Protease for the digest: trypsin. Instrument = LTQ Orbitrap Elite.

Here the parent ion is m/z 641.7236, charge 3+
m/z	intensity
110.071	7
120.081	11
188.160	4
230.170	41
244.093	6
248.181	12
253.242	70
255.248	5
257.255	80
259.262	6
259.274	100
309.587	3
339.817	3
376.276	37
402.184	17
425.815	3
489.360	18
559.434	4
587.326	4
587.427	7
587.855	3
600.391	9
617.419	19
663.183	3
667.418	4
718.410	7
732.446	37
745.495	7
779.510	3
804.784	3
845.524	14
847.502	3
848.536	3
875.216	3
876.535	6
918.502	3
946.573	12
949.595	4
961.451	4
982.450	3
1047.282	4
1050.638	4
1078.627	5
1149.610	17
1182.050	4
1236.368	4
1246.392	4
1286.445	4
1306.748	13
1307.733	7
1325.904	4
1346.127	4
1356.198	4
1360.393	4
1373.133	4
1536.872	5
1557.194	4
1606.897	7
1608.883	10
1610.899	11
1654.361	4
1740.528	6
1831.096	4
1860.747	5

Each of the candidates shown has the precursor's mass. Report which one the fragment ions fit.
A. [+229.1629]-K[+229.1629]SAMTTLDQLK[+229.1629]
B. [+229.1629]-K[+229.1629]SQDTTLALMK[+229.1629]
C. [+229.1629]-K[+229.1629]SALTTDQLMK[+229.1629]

It is A, [+229.1629]-K[+229.1629]SAMTTLDQLK[+229.1629]. b and y ions with a match: 11 for A, 2 for B and 3 for C.

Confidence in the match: very high
Ions assigned:
ion	m/z
tag ion	230.170
y1	376.276
y2	489.360
a1	559.434
b1	587.427
b7-NH3++	587.855
y3-NH3	600.391
y3	617.419
y4	732.446
b3	745.495
y5	845.524
a4	848.536
b4	876.535
y6	946.573
a6	1050.638
b6	1078.627
b8	1306.748